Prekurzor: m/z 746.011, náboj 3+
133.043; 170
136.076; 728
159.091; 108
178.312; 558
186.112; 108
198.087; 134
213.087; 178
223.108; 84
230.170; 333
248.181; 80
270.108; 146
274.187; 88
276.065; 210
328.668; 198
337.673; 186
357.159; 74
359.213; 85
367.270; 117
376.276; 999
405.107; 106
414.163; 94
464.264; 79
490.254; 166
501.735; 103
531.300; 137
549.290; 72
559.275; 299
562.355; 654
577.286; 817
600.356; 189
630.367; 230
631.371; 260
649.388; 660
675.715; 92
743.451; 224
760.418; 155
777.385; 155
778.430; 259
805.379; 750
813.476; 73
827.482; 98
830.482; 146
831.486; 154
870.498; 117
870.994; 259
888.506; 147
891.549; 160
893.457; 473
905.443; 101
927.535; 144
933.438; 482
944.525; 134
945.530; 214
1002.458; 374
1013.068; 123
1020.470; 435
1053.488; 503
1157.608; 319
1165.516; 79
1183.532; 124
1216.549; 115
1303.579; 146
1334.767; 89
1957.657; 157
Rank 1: (+229.16)-EMSPMQSYC(+57.02)DESWK(+229.16)
Conf.: 99%
Next best: -
PTMs: a TMT 6/10/11-plex tag on the N-terminus, carbamidomethylation on C9 and a TMT 6/10/11-plex tag on K14; Elemental formula: C90[13C]8H148N20[15N]2O31S3; Matched intensity: 65%; Cleavages seen: 12 of 13; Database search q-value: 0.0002; Measured neutral mass: 2235.011 Da
Matched peaks: 133.043 is imm C(cam); 136.076 is imm Y; 159.091 is imm W; 230.170 is intact tag; 276.065 is int. C(+57.02)D; 357.159 is int. PMQ; 359.213 is b1; 376.276 is y1; 405.107 is int. C(+57.02)DE; 490.254 is b2; 549.290 is a3; 559.275 is b3-H2O; 562.355 is y2; 577.286 is b3; 631.371 is y3-H2O; 649.388 is y3; 760.418 is y4-H2O; 777.385 is a5; 778.430 is y4; 805.379 is b5; 893.457 is y5; 905.443 is a6; 933.438 is b6; 1002.458 is b7-H2O; 1020.470 is b7; 1053.488 is y6; 1165.516 is b8-H2O; 1183.532 is b8; 1216.549 is y7; 1303.579 is y8

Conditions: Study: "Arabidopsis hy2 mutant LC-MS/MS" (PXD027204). The sample was taken from Arabidopsis thaliana. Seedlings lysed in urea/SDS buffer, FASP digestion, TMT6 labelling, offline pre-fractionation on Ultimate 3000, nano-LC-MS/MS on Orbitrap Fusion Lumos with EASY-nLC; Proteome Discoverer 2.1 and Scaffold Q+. Sample conditions: strain: Col-4; material: seedlings; genotype: wild type; medium: half-strength Murashige and Skoog, 1% sucrose, agar; fraction: 5. The proteins underwent trypsin digestion. Instrument used: Orbitrap Fusion Lumos. Fragmentation used: HCD.